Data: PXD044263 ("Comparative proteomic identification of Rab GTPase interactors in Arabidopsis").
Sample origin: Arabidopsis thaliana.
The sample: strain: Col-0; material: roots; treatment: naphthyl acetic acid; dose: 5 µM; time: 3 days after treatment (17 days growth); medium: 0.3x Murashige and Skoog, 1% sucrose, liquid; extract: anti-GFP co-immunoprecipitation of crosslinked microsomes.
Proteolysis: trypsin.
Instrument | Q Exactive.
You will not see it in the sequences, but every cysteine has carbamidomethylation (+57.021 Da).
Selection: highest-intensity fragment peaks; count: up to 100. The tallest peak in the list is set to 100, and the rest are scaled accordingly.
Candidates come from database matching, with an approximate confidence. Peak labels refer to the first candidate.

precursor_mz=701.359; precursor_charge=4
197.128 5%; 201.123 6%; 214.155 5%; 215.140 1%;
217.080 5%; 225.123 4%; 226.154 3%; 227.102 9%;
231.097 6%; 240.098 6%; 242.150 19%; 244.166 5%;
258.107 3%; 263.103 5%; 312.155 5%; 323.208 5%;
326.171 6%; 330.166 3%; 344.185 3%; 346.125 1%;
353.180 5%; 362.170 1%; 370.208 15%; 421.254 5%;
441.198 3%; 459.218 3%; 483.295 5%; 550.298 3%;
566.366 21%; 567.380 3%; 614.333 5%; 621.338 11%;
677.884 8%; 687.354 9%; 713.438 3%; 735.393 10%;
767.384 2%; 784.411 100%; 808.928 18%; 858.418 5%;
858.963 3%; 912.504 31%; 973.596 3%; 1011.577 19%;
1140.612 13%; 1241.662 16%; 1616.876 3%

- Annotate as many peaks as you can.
  y3 +FVR at 421.254; y4 +E at 550.298; y5 +H at 687.354; y5 2+ at 344.185; y6 +P at 784.411; y7 +K at 912.504; y8 +V at 1011.577; y9 +E at 1140.612; y10 +T at 1241.662; y10 2+ at 621.338; y11 2+ +L at 677.884; y12 2+ +D at 735.393; y13 2+ +F at 808.928; b2 +LQ at 242.150; b3 +Q at 370.208; b4 +L at 483.295; b5 +M at 614.333; y6-NH3 at 767.384; b2-NH3 at 225.123; b3-NH3 at 353.180; a2 at 214.155; internal LT-H2O at 197.128; internal LT at 215.140; internal SE at 217.080; internal KP at 226.154; internal TE at 231.097; internal EQ-H2O at 240.098; internal EQ at 258.107; internal FD at 263.103; internal DLT-H2O at 312.155; internal DLT at 330.166; internal SEE at 346.125; internal VFD at 362.170

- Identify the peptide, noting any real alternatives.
  1. LQQLMSEEQVFDLTEVKPHEFVR | 0.99